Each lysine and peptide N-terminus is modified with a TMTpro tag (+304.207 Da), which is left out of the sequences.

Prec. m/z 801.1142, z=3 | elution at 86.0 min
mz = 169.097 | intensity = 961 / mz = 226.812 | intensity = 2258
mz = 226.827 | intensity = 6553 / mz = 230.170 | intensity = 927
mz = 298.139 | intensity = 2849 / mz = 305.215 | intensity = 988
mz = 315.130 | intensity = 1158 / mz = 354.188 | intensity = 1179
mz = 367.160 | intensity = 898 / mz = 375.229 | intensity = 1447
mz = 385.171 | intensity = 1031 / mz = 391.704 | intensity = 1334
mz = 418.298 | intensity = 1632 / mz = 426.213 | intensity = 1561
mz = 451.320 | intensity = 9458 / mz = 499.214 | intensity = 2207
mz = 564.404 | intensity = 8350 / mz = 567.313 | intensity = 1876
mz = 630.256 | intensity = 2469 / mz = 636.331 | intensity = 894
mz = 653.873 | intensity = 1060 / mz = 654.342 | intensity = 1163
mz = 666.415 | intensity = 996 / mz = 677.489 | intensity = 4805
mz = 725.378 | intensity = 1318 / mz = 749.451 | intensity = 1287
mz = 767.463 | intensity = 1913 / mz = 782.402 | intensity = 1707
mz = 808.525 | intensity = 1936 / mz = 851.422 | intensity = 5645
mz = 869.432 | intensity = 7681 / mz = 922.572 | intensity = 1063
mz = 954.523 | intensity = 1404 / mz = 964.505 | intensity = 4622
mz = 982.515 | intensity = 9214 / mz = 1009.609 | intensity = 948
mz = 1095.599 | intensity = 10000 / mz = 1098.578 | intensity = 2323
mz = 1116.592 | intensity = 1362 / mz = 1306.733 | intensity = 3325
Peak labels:
451.320 y1 +K
564.404 y2 +I
677.489 y3 +L
808.525 y4 +M
922.572 y5 +N
1009.609 y6 +S
1306.733 y9 +PAE
653.873 y9++
567.313 b2 +FD
654.342 b3 +S
725.378 b4 +A
782.402 b5 +G
869.432 b6 +S
982.515 b7 +L
1095.599 b8 +I
636.331 b3-H2O
851.422 b6-H2O
964.505 b7-H2O
954.523 a7
169.097 internal PA
298.139 internal PAE
385.171 internal PAES
499.214 internal PAESN
630.256 internal PAESNM
305.215 tag ion
Best candidate: FDSAGSLIPAESNMLIK - secure
PTMs: only the fixed ones
Chemical formula: C95[13C]14H179N21[15N]4O32S
Explained intensity: 76%
Bond coverage: 13 of 16
Protein's organism: Bdellovibrio bacteriovorus

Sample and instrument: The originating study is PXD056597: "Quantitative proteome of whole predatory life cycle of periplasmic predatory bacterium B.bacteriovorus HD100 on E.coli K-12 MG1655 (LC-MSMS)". The sample is from Bdellovibrio bacteriovorus HD100. Sample details: strain: HD100 and K-12 MG1655; material: cell pellet; genotype: wild type; medium: Ca/HEPES buffer. The sample was digested using trypsin. Measurements were performed with Orbitrap Fusion Lumos as the instrument.